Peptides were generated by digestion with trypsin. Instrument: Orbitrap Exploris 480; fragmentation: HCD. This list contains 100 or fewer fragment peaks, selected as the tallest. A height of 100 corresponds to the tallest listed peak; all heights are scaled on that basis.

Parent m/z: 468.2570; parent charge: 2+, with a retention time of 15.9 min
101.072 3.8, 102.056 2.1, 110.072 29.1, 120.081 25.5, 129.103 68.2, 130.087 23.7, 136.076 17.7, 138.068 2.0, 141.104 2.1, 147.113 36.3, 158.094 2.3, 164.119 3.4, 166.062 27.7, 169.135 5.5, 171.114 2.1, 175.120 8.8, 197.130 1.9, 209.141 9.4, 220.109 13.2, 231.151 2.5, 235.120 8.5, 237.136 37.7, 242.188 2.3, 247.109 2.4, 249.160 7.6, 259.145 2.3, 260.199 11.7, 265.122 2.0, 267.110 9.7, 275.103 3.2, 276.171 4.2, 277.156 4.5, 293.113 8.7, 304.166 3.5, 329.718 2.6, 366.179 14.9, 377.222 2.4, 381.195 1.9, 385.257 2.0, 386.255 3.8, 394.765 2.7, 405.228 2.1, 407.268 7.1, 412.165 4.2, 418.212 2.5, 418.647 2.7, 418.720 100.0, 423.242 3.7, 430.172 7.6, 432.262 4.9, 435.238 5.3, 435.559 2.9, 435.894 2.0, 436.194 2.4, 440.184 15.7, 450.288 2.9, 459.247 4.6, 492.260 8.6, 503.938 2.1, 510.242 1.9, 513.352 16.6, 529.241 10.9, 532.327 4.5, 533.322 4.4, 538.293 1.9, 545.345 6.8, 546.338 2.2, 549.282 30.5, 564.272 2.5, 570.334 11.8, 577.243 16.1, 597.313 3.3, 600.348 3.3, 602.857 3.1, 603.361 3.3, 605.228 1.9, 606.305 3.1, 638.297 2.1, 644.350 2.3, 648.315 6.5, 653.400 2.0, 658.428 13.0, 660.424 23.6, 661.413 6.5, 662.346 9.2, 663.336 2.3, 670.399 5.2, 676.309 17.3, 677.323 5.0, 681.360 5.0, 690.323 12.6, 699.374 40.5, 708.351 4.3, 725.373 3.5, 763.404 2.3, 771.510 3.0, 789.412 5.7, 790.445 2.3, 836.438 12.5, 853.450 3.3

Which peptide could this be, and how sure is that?
1) VHEYFLK (prob. 99%)

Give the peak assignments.
102.056 imm. E; 110.072 imm. H; 120.081 imm. F; 129.103 y1-H2O; 130.087 y1-NH3; 136.076 imm. Y; 147.113 y1; 209.141 a2; 237.136 b2; 242.188 y2-H2O; 260.199 y2; 265.122 b4++; 267.110 int. HE; 275.103 int. EY-H2O; 277.156 y4-NH3++; 293.113 int. EY; 366.179 b3; 407.268 y3; 412.165 int. HEY-H2O; 418.720 y6++; 430.172 int. HEY; 440.184 int. EYF; 459.247 precursor-H2O++; 529.241 b4; 570.334 y4; 577.243 int. HEYF; 648.315 a5; 676.309 b5; 681.360 y5-H2O; 699.374 y5; 836.438 y6

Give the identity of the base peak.
m/z 418.720 represents y6++, namely the last 6 residues (HEYFLK), charge 2+.

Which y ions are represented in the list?
y1, y2, y3, y4, y5 and y6.

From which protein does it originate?
Pyridoxal 5'-phosphate synthase subunit PdxT (pdxT, A0A8S0XUY0), residues 172 to 178.

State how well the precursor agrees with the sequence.
Calculated m/z 468.2529 implies an error of +8.7 ppm.